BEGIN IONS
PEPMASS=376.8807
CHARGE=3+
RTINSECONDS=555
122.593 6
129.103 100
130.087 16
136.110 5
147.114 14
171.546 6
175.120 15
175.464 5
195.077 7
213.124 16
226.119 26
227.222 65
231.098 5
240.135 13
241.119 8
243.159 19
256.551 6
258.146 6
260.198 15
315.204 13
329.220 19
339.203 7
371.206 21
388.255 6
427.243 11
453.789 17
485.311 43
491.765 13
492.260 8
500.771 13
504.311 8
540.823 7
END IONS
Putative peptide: KEEEKPQLK (99%)
Modifications: none; Formula: C49H85N13O17; Bonds covered: 6 of 8; Protein: Caldesmon 1b isoform X1 (cald1b, A0AC58IVH5); Protein positions: 350-358; Species: Danio rerio; Precursor neutral mass: 1127.620 Da
Annotation:
y1-18 129.103
y1-17 130.087
y1 147.114
b2-18 240.135
b2-17 241.119
y4^2 243.159
b2 258.146
y2 260.198
internal PQL 339.203
precursor-17^3 371.206
y3 388.255
y7-18^2 427.243
y4 485.311
b8^2 491.765
y8-17^2 492.260
y8^2 500.771

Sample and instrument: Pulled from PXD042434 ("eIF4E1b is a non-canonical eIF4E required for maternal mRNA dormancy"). The origin of the sample is Danio rerio. The protein sample was treated with trypsin for digestion. How were the ions fragmented? By HCD.